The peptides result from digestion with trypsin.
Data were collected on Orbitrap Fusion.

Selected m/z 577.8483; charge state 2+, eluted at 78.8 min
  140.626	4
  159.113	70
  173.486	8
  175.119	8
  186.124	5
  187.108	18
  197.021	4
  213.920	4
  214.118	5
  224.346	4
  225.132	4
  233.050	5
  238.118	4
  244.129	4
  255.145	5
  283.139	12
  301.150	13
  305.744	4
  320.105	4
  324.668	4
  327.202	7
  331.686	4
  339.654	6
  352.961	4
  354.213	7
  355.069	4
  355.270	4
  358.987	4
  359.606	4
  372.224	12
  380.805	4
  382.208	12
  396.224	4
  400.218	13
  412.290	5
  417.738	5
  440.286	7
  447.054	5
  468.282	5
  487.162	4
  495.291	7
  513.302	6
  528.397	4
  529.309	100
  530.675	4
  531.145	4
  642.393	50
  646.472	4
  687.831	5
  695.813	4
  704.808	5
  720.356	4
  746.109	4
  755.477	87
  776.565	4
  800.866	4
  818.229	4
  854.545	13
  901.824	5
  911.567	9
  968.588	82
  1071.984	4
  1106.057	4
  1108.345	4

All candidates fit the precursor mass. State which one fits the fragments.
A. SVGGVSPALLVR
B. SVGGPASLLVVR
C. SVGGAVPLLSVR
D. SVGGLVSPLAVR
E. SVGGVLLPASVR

E (SVGGVLLPASVR).

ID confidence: 99%
Assigned peaks: 159.113 a2 | 175.119 y1 | 187.108 b2 | 214.118 int(VGG) | 244.129 b3 | 283.139 b4-H2O | 301.150 b4 | 327.202 int(GGVL) | 372.224 a5 | 382.208 b5-H2O | 400.218 b5 | 495.291 b6-H2O | 513.302 b6 | 529.309 y5 | 642.393 y6 | 755.477 y7 | 854.545 y8 | 911.567 y9 | 968.588 y10